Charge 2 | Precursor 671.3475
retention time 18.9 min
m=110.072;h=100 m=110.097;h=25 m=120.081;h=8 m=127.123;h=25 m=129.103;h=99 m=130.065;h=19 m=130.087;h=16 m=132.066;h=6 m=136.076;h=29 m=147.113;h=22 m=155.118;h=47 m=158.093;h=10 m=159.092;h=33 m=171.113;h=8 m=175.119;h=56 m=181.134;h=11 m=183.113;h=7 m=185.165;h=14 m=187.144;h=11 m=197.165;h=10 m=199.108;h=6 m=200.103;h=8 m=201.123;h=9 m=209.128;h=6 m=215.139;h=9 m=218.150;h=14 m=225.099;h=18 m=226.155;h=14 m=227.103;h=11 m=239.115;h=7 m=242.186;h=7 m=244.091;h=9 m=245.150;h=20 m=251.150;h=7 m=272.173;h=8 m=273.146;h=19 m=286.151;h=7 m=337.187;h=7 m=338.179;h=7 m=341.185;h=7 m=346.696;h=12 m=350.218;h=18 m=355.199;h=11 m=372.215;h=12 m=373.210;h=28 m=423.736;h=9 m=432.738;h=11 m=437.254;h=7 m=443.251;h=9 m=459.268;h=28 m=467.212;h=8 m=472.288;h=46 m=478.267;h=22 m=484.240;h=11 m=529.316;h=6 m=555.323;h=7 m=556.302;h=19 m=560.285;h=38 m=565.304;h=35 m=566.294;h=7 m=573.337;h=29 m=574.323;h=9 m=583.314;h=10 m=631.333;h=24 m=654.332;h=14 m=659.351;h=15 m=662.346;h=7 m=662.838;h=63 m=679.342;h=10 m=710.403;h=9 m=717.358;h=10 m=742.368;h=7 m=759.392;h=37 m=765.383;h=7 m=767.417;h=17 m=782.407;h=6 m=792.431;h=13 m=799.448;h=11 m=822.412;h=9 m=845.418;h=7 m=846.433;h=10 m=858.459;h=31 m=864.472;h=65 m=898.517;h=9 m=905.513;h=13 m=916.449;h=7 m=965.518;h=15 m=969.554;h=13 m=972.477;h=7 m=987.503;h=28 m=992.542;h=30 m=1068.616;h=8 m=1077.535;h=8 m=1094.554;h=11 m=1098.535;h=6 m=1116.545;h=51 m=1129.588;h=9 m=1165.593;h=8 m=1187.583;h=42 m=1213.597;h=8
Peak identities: 662.838 (parent-NH3++); 175.119 (y1); 1116.545 (y9); 155.118 (b1); 1187.583 (y10); 759.392 (y6); 565.304 (b5-H2O); 159.092 (imm(W)); 858.459 (y7); 987.503 (y8); 127.123 (a1); 631.333 (y5); 226.155 (b2); 355.199 (b3); 484.240 (b4); 158.093 (y1-NH3); 583.314 (b5); 467.212 (b4-NH3); 662.346 (parent-H2O++); 742.368 (y6-NH3); 765.383 (b7-NH3); 286.151 (y2-NH3); 337.187 (b3-H2O); 1098.535 (y9-H2O); 209.128 (b2-NH3); 782.407 (b7)
Possible sequences:
1) [Delta:H(2)C(2)]-KAEEVQAWAQR 90%
Calculated mass: 1340.6837 Da
Explained intensity: 33%
Organism: Homo sapiens
Neutral mass: 1340.680 Da
Order not shown by the fragments: W8-Q10

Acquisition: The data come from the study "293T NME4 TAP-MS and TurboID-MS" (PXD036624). The sample was obtained from Homo sapiens. Sample details: strain: HEK293T; material: cells; treatment: bait: NME4. Digest: trypsin. Instrument used: Q Exactive HF. Fragmentation used: HCD.